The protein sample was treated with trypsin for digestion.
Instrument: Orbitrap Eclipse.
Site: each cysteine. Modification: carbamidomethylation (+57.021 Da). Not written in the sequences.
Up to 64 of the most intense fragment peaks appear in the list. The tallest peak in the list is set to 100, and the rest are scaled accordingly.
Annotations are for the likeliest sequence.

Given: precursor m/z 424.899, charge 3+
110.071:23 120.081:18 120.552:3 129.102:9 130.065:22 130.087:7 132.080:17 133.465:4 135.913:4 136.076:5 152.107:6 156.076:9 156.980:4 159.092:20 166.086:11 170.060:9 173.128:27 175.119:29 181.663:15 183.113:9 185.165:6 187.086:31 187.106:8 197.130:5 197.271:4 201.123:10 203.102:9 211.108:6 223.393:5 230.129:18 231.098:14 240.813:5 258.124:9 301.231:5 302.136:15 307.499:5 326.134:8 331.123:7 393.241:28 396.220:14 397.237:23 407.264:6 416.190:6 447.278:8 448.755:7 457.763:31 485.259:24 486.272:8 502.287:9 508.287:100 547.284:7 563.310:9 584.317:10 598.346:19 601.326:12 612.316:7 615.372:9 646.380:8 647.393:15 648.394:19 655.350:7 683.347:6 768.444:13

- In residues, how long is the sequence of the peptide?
  The peptide is 11 residues long.

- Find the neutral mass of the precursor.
  1271.675 Da, which is the difference m/z − 1.00728 multiplied by 3.

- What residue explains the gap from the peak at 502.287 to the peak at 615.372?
  gap=113.085; residue=leucine or isoleucine (L/I); residue mass=113.084

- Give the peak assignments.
  175.12 (y1 +R), 502.29 (y4 +GNR), 615.37 (y5 +I), 393.24 (y7^2 +AV), 457.76 (y8^2 +E), 508.29 (y9^2 +T), 601.33 (y10^2 +W), 258.12 (b2 +AW), 485.26 (y4-NH3), 598.35 (y5-NH3), 768.44 (y7-NH3), 448.76 (y8-H2O^2), 230.13 (a2), 302.14 (int TEA), 159.09 (Imm-W)

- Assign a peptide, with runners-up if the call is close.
  #1 AWTEAVIGNRR (prob. 0.99)